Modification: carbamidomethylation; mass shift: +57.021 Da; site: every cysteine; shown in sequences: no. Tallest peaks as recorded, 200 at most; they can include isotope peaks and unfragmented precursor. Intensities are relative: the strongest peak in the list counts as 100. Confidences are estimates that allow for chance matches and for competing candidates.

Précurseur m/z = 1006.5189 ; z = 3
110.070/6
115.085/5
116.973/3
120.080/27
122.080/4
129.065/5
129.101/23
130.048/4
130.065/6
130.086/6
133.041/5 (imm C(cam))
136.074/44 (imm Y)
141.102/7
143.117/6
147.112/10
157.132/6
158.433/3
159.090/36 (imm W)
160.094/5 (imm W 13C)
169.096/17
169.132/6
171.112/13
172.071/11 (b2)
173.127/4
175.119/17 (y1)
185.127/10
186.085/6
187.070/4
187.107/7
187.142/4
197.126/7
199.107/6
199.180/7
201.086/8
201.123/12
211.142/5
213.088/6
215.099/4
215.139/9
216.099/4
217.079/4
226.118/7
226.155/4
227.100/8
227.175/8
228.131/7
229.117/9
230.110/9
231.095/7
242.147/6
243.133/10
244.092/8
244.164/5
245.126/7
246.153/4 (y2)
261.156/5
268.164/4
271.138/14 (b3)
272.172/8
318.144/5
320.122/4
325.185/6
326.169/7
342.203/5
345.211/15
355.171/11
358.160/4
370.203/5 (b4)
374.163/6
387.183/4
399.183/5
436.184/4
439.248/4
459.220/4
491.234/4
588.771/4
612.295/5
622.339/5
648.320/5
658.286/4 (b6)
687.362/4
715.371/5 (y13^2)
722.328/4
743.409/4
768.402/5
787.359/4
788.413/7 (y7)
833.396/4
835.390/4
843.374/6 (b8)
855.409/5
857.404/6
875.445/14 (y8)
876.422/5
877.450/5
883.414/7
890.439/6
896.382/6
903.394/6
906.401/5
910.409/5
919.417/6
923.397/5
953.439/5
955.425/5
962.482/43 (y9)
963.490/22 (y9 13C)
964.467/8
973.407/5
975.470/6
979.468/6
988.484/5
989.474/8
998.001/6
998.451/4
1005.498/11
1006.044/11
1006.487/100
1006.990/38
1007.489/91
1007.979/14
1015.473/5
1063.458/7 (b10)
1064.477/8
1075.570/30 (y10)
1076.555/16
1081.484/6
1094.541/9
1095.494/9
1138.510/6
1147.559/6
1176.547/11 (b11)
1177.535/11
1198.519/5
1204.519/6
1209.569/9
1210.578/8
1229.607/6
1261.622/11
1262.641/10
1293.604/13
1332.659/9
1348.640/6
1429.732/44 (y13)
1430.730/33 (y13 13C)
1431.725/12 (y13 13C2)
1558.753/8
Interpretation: GNVVCQGQYGLVALEPAWISSTQIEAAR (good)
Theoretical neutral mass: 3016.5077 Da; Precursor mass error: +9.0 ppm; Intensity explained: 26%; Bond coverage: 14 of 27; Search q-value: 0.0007; Neutral mass: 3016.535 Da; Stretches of unproven order: G1-N2, C5-Q6, G7-Q8, Y9-G10, V12-E15, P16-W18, T22-A26

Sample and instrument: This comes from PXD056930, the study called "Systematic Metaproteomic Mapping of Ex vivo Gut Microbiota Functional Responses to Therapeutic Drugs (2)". The protease used was trypsin. Tandem mass spectra were obtained on Orbitrap Exploris 480 by means of HCD fragmentation.